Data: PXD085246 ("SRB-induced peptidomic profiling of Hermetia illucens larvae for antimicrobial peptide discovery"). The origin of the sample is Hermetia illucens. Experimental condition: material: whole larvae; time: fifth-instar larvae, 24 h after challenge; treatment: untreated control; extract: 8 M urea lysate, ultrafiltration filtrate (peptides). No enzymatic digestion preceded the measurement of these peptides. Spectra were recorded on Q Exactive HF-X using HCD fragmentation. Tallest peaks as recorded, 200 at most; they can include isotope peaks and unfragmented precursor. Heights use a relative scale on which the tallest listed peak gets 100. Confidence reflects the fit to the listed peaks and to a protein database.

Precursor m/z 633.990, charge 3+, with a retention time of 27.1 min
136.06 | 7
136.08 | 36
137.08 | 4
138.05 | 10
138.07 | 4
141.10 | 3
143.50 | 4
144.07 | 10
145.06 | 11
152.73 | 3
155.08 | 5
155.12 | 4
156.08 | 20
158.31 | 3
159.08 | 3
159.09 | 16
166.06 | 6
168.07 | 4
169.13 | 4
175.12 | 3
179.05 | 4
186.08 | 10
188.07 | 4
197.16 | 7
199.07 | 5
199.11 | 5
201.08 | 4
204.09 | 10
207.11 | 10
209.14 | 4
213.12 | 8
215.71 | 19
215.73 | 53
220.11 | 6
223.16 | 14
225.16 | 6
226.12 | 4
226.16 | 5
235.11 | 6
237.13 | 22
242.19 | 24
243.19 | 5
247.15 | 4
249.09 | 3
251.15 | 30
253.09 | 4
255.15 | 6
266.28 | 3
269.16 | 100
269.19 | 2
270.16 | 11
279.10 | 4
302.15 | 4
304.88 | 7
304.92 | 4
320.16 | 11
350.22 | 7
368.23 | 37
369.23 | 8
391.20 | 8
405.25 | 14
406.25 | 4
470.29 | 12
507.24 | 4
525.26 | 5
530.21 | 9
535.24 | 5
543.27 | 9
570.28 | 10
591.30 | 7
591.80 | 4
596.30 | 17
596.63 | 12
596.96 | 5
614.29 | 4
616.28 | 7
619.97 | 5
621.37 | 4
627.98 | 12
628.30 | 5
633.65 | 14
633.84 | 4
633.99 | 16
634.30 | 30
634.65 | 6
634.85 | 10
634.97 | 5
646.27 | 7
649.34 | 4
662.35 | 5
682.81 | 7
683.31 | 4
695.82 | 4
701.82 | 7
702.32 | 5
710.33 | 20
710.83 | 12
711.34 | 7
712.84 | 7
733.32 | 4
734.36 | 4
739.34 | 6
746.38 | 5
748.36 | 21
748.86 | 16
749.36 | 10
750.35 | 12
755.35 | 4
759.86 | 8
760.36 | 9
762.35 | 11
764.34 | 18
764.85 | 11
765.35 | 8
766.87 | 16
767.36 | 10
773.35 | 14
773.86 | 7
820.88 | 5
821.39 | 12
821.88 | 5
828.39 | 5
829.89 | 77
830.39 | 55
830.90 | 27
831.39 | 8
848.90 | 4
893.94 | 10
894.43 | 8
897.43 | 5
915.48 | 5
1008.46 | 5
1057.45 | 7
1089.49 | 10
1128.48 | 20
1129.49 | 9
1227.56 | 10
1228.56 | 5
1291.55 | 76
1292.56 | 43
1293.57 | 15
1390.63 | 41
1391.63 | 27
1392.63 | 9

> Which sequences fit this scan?
- IKYANERQPTESDVHL	99%

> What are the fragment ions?
269.16 (y2) | 368.23 (y3) | 570.28 (y5) | 897.43 (y8) | 591.30 (y10++) | 712.84 (y12++) | 748.36 (y13++) | 829.89 (y14++) | 893.94 (y15++) | 596.30 (y15+++) | 242.19 (b2) | 405.25 (b3) | 766.87 (b13++) | 251.15 (y2-H2O) | 350.22 (y3-H2O) | 1008.46 (y9-NH3) | 820.88 (y14-H2O++) | 225.16 (b2-NH3) | 633.99 (precursor+++) | 530.21 (int. PTESD) | 136.08 (Imm-Y) | 137.08 (Imm-Y M+1) | 243.19 (b2 M+1) | 270.16 (y2 M+1) | 369.23 (y3 M+1) | 406.25 (b3 M+1) | 591.80 (y10++ M+1) | 596.63 (y15+++ M+1) | 596.96 (y15+++ M+2) | 748.86 (y13++ M+1) | 749.36 (y13++ M+2) | 830.39 (y14++ M+1) | 830.90 (y14++ M+2) | 831.39 (y14++ M+3)